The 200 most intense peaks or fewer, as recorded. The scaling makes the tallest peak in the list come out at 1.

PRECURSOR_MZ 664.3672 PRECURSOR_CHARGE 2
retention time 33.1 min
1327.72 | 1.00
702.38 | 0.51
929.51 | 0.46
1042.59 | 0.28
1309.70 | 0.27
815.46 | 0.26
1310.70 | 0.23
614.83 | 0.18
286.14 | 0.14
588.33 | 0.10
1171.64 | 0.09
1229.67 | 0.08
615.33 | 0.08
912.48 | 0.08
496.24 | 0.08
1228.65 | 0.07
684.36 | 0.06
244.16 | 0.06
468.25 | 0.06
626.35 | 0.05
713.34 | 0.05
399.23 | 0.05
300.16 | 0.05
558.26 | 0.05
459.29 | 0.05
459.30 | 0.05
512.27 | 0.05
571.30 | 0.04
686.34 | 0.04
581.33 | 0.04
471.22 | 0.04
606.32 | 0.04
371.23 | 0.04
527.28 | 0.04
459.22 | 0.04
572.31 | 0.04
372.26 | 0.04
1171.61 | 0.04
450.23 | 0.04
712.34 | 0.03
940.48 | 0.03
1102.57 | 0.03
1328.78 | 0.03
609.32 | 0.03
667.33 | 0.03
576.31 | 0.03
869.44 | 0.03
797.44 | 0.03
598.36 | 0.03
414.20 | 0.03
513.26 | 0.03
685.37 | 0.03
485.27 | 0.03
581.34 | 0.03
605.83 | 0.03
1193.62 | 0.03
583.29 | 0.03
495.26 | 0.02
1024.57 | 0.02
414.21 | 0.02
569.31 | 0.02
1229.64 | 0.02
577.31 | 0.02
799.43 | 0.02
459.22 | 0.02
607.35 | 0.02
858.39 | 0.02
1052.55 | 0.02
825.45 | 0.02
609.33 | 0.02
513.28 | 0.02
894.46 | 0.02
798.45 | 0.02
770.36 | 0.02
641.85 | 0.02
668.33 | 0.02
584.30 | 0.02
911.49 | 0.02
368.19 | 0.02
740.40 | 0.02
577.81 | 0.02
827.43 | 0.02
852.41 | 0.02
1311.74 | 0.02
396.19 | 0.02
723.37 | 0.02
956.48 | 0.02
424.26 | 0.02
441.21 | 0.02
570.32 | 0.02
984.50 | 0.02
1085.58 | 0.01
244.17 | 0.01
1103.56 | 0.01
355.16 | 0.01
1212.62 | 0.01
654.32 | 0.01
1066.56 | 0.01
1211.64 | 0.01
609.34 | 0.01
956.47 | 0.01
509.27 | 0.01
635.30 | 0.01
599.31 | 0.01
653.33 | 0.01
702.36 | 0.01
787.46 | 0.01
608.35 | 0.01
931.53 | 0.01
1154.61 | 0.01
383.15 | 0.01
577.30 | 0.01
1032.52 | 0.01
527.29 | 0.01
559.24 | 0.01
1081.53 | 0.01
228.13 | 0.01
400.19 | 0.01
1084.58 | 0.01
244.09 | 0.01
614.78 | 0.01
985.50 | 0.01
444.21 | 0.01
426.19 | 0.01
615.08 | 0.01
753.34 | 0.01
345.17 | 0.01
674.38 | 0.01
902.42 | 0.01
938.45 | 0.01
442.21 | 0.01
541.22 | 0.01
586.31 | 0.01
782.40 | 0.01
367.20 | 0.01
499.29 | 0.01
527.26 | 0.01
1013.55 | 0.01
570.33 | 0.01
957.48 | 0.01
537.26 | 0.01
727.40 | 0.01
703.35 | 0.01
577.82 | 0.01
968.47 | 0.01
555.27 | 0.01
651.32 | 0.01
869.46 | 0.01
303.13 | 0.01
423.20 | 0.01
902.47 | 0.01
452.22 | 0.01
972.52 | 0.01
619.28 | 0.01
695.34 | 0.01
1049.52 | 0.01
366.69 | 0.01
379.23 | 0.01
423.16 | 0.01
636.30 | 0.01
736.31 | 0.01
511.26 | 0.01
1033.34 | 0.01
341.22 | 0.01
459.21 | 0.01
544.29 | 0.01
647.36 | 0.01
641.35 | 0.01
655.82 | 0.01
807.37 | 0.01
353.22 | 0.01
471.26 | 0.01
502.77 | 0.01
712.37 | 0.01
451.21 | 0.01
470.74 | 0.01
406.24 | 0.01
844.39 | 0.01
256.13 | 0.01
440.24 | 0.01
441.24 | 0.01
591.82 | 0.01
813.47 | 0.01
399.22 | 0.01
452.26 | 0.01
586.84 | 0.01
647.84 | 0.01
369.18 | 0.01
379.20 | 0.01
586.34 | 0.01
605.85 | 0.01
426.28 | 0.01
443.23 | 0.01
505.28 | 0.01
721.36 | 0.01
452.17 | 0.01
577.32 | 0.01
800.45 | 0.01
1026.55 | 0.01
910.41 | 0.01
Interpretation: VGELNINESKPK 99%
Formula: C57H98N16O20
Calculated mass: 1326.7143 Da
Precursor mass error: +4.2 ppm
Explained intensity: 62%
Bonds covered: 10 of 11
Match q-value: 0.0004
Ions assigned: y2 at 244.16; y3 at 372.26; y4 at 459.29; y5 at 588.33; y6 at 702.38; y7 at 815.46; y8 at 929.51; y9 at 1042.59; y10 at 1171.64; y10++ at 586.31; y11 at 1228.65; y11++ at 614.83; b3 at 286.14; b4 at 399.23; b5 at 513.26; b6 at 626.35; b7 at 740.40; b8 at 869.44; b9 at 956.47; b10 at 1084.58; y5-H2O at 570.33; y5-NH3 at 571.30; y6-H2O at 684.36; y7-H2O at 797.44; y8-H2O at 911.49; y8-NH3 at 912.48; y9-H2O at 1024.57; y9-NH3++ at 513.28; y10-NH3 at 1154.61; y10-H2O++ at 577.30; y11-NH3 at 1211.64; y11-H2O++ at 605.83; y11-NH3++ at 606.32; b5-H2O at 495.26; b5-NH3 at 496.24; b6-NH3 at 609.33; b7-NH3 at 723.37; b8-NH3 at 852.41; b9-H2O at 938.45; b10-H2O at 1066.56; a4 at 371.23; a5 at 485.27; a6 at 598.36; prec at 1327.72; LN internal at 228.13; NE internal at 244.09; GEL internal at 300.16; LNI internal at 341.22; ESK internal at 345.17; GELN internal at 414.20; INES internal at 444.21; NESK internal at 459.22; NINE internal at 471.22; y11++ 13C at 615.33; y6-H2O 13C at 685.37; y7-H2O 13C at 798.45; b10 13C at 1085.58

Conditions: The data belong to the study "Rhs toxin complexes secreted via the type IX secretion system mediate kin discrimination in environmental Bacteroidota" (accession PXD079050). The sample was obtained from Chryseobacterium nematophagum. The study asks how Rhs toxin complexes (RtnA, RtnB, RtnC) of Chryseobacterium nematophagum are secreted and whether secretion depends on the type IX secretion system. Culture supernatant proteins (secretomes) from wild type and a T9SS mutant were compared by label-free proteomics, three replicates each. Conditions of this sample: material: culture supernatant (secreted proteins); time: overnight culture; extract: TCA precipitation. Digestion protease: trypsin. These spectra were measured on timsTOF HT.